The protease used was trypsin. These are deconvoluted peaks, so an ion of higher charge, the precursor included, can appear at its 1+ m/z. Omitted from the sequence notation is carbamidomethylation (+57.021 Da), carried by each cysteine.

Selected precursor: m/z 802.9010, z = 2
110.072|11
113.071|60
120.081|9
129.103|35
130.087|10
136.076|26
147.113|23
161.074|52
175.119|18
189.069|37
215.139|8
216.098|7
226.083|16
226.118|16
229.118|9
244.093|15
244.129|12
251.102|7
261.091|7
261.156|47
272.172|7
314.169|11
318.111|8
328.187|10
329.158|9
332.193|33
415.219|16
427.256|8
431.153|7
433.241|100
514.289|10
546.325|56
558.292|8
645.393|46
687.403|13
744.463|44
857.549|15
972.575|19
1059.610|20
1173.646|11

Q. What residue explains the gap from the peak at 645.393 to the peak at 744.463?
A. The spacing comes out at 99.070. That corresponds to valine (V), residue mass 99.068.

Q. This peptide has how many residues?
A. 15 residues long.

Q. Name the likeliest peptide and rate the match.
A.
1. GMENNSDIVVITANK - 99%

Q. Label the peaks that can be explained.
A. 433.241 = y(4) | 546.325 = y(5) | 161.074 = a(2) | 261.156 = y(2) | 645.393 = y(6) | 744.463 = y(7) | 189.069 = b(2) | 129.103 = y(1)-H2O | 332.193 = y(3) | 147.113 = y(1) | 1059.610 = y(10) | 972.575 = y(9) | 226.083 = int EN-H2O | 415.219 = int SDIV | 857.549 = y(8) | 244.093 = int EN | 244.129 = y(2)-NH3 | 1173.646 = y(11) | 130.087 = y(1)-NH3 | 328.187 = int DIV | 229.118 = int DI | 318.111 = b(3) | 215.139 = int IT | 427.256 = int DIVV | 261.091 = int ME | 216.098 = int EN-CO | 431.153 = int NNSD

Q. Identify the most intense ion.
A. Identity of m/z 433.241: y(4) - the last 4 residues (TANK), charge 1+.